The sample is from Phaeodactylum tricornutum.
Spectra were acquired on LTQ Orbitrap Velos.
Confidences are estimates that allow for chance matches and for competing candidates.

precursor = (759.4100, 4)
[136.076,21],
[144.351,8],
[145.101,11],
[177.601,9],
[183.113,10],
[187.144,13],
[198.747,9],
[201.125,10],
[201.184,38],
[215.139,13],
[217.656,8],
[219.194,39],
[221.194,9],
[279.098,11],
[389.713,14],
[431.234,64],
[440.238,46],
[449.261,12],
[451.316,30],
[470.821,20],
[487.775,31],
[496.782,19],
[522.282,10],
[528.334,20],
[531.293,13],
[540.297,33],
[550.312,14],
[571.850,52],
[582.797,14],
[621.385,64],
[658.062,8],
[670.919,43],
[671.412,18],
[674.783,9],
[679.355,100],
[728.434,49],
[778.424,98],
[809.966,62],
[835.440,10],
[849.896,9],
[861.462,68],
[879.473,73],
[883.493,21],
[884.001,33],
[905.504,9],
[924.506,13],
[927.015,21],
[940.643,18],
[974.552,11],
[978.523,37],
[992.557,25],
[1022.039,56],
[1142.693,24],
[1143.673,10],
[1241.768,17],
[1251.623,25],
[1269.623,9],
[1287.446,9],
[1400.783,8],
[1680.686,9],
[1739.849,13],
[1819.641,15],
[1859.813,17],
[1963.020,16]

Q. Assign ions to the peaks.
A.
451.316 → y_1
940.643 → y_3
470.821 → y_3(2+)
528.334 → y_4(2+)
1142.693 → y_5
571.850 → y_5(2+)
1241.768 → y_6
621.385 → y_6(2+)
670.919 → y_7(2+)
728.434 → y_8(2+)
809.966 → y_9(2+)
883.493 → y_10(2+)
927.015 → y_11(2+)
1269.623 → b_9
1251.623 → b_9-18
136.076 → imm(Y)
671.412 → y_7(2+) M+1
884.001 → y_10(2+) M+1

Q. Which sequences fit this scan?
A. {"[+304.2054]-STEVTLSC[+57.0215]SFYDVVSDGK[+304.2054]K[+304.2054]": "99%"}

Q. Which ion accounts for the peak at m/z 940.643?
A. The peak at m/z 940.643 belongs to y_3, i.e. the last 3 residues (GKK), charge 1+.

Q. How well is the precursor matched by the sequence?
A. The m/z should be 759.4097 in theory, so the error is +0.4 ppm.

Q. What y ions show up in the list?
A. y1, y3, y4, y5, y6, y7, y8, y9, y10 and y11.